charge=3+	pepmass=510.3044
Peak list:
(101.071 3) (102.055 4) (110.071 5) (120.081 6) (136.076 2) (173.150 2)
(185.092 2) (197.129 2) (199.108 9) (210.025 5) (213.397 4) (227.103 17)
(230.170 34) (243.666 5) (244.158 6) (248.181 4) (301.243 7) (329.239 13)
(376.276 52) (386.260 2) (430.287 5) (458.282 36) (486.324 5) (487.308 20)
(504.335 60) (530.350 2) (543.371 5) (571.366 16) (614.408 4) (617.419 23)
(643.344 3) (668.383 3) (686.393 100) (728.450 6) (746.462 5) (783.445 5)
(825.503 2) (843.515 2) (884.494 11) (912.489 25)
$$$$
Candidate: (+229.16)-VEIDPEIQK(+229.16) - about even, 60%; (+229.16)-VELDPEIQK(+229.16) - about even, 40%
The I/L forms fit the peaks equally well.
Neutral mass: 1527.891 Da
Peak labels, assuming the first: [(686.393, "b4"), (504.335, "y2"), (376.276, "y1"), (458.282, "b2"), (230.170, "whole tag"), (912.489, "b6"), (617.419, "y3"), (487.308, "y2-NH3"), (227.103, "internal-PE"), (571.366, "b3"), (329.239, "b1"), (884.494, "a6"), (199.108, "internal-PE-CO"), (301.243, "a1"), (244.158, "y2-NH3++"), (728.450, "y4-H2O"), (783.445, "b5"), (486.324, "y2-H2O"), (430.287, "a2"), (543.371, "a3"), (746.462, "y4"), (102.055, "imm(E)"), (668.383, "b4-H2O"), (101.071, "imm(Q)"), (843.515, "y5"), (825.503, "y5-H2O")]

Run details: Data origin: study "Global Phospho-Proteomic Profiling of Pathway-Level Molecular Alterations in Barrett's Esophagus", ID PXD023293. The sample under study is from Homo sapiens. Conditions of this sample: material: esophageal biopsy; multiplexed: Barrett's esophagus, paired adjacent normal and non-Barrett's control biopsies. Digest: trypsin. For these measurements the instrument was Q Exactive HF-X. The software merged each recognised isotope cluster into one peak at charge 1.